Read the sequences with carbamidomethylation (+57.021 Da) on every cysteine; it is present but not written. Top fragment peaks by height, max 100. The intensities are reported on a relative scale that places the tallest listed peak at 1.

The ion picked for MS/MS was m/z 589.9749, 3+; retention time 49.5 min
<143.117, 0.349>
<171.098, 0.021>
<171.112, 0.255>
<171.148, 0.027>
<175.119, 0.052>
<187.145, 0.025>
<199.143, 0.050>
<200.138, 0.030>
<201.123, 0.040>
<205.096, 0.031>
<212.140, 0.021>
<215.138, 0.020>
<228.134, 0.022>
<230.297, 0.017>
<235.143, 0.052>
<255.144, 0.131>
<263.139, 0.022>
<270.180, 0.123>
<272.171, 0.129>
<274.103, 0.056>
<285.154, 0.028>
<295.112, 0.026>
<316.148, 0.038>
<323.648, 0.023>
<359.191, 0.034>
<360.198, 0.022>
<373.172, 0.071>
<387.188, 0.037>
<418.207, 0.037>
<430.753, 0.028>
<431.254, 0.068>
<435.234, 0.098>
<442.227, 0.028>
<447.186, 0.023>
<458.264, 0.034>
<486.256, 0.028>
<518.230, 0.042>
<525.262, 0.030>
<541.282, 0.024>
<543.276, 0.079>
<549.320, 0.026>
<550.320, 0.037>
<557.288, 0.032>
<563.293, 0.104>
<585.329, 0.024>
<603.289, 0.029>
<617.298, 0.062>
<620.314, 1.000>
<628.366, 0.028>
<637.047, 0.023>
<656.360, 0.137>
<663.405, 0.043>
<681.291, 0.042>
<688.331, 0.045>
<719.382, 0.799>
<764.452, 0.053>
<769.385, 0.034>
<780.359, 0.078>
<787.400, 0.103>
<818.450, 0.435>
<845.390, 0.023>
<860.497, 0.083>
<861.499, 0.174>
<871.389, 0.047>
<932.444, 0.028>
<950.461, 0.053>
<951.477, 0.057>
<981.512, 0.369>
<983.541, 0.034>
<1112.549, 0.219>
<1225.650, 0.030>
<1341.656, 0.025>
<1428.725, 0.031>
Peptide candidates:
1) AVVASDIMYVVGQYPR (0.99)
Monoisotopic mass: 1766.9025 Da
Mass error: +0.2 ppm
Explained intensity: 77%
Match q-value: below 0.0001
From protein: Exportin-1 (CRM1, P30822)
Peak identities:
  620.31 y5
  719.38 y6
  818.45 y7
  981.51 y8
  143.12 a2
  171.11 b2
  1112.55 y9
  656.36 b7
  255.14 y2-NH3
  272.17 y2
  270.18 b3
  563.29 y4
  787.40 b8
  435.23 y3
  543.28 b6
  373.17 int. VASD
  274.10 int. ASD
  950.46 b9
  175.12 y1
  235.14 int. YV-CO
  199.14 int. VV
  316.15 int. SDI
  387.19 int. ASDI
  418.21 y3-NH3
  769.39 b8-H2O
  525.26 b6-H2O
  603.29 y5-NH3
  285.15 int. VGQ
  628.37 a7
  932.44 b9-H2O
  171.15 int. VV-CO
  295.11 int. MY
  263.14 int. YV
  360.20 y6^2+

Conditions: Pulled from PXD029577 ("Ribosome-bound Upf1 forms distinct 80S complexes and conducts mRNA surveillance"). Organism(s): Saccharomyces cerevisiae. The sample: method: Orbitrap Fusion Lumos, C-terminal FLAG tag dataset. Proteins were digested with trypsin.